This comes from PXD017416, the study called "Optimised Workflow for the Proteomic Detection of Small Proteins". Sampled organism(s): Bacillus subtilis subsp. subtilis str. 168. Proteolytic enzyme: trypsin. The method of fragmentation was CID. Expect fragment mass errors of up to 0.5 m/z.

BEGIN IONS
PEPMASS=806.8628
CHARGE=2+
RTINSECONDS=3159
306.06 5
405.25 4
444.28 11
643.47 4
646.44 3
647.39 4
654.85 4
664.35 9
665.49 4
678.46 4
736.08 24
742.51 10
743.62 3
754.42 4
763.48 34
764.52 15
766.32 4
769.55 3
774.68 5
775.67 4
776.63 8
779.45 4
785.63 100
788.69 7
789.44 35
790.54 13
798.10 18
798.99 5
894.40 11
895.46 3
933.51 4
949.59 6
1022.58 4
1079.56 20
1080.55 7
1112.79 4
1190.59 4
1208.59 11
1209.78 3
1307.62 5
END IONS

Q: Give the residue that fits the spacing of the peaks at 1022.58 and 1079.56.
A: Spacing 56.98 -> glycine (G), residue mass 57.02.

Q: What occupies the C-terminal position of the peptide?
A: Lysine, i.e. K.

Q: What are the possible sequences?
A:
1) [Carbamyl]-VYVEGKDDQMEEK | fairly high

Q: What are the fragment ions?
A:
- 306.06: b2
- 646.44: y5-H2O
- 647.39: y5-NH3
- 664.35: y5
- 665.49: y5 M+1
- 736.08: y12++
- 779.45: y6
- 798.10: prec-H2O++
- 894.40: y7
- 895.46: y7 M+1
- 949.59: b8
- 1022.58: y8
- 1079.56: y9
- 1080.55: y9 M+1
- 1208.59: y10 or b10
- 1307.62: y11